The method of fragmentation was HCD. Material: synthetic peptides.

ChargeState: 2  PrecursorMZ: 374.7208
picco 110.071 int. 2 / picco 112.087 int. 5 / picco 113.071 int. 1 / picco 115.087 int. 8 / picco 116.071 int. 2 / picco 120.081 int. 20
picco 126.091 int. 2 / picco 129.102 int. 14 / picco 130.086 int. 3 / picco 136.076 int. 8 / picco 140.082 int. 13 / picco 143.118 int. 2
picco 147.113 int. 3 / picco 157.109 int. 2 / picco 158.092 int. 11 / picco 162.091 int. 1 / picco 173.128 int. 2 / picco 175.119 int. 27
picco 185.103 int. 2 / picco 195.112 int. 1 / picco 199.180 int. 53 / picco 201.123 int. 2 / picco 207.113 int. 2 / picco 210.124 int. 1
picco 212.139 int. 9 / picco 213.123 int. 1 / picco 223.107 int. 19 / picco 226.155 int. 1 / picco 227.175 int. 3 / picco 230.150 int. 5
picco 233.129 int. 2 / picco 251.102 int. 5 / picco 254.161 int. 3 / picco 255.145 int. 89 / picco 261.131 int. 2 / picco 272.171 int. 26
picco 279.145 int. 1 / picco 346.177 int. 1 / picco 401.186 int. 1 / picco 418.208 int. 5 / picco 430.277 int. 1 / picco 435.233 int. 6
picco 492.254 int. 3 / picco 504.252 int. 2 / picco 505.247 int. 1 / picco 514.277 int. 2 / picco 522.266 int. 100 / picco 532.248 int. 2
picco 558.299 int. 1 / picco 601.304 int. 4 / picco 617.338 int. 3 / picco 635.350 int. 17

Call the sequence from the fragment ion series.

Charge 2+ and m/z 374.7208 put the neutral mass of the precursor at 747.427 Da.

y ladder from the C-terminus, baseline water + proton = 19.018:
y1 175.119: +156.101 = R
y2 272.171: +97.052 = P
y3 435.233: +163.062 = Y
y4 522.266: +87.033 = S
y5 635.350: +113.084 = L/I
From the last y ion to the intact peptide (MH+): 113.08 = L/I

It matches LISYPR, which is 747.428 Da by calculation. Telling L from I takes more than these masses.

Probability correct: 0.99
Fragment ions:
  112.09 R-17 immonium
  136.08 Y immonium
  157.11 y1-18
  158.09 y1-17
  173.13 internal IS-28
  175.12 y1
  199.18 a2
  201.12 internal IS
  223.11 internal SY-28
  227.18 b2
  251.10 internal SY
  254.16 y2-18
  255.15 y2-17
  272.17 y2
  418.21 y3-17
  435.23 y3
  504.25 y4-18
  522.27 y4
  617.34 y5-18
  635.35 y5